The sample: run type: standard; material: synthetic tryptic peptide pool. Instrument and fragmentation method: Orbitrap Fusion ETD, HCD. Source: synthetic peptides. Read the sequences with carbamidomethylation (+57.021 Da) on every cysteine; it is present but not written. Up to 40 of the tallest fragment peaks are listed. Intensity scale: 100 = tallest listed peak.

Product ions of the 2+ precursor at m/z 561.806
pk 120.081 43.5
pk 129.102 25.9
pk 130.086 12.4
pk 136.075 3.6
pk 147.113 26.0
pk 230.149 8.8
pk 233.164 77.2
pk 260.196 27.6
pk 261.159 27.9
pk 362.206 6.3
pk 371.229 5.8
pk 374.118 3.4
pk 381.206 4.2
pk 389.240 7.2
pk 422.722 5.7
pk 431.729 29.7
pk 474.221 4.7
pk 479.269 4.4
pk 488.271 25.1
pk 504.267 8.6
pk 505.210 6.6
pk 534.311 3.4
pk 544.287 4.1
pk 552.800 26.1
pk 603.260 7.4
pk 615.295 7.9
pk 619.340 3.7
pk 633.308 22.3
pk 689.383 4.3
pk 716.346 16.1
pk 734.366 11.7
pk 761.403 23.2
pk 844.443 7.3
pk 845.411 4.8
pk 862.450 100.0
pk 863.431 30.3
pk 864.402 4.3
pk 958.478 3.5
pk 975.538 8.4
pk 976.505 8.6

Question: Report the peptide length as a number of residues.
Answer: A total of 9 residues.

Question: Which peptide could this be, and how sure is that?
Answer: FLTKEDELK - firm

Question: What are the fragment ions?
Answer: imm F at 120.081, y(1)-18 at 129.102, y(1)-17 at 130.086, y(1) at 147.113, internal TK at 230.149, a(2) at 233.164, y(2) at 260.196, b(2) at 261.159, b(3) at 362.206, y(3)-18 at 371.229, internal EDE at 374.118, y(6)^2 at 381.206, y(3) at 389.240, y(7)-18^2 at 422.722, y(7)^2 at 431.729, internal TKED at 474.221, y(8)-18^2 at 479.269, y(8)^2 at 488.271, y(4) at 504.267, prec-18^2 at 552.800, y(5)-18 at 615.295, b(5) at 619.340, y(5) at 633.308, b(6) at 734.366, y(6) at 761.403, y(7)-18 at 844.443, b(7)-18 at 845.411, y(7) at 862.450, b(8)-18 at 958.478, y(8) at 975.538, b(8) at 976.505

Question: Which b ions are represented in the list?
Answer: b2, b3, b5, b6 and b8.

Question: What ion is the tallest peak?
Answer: The ion y(7) gives the peak at m/z 862.450; it corresponds to the last 7 residues (TKEDELK), charge 1+.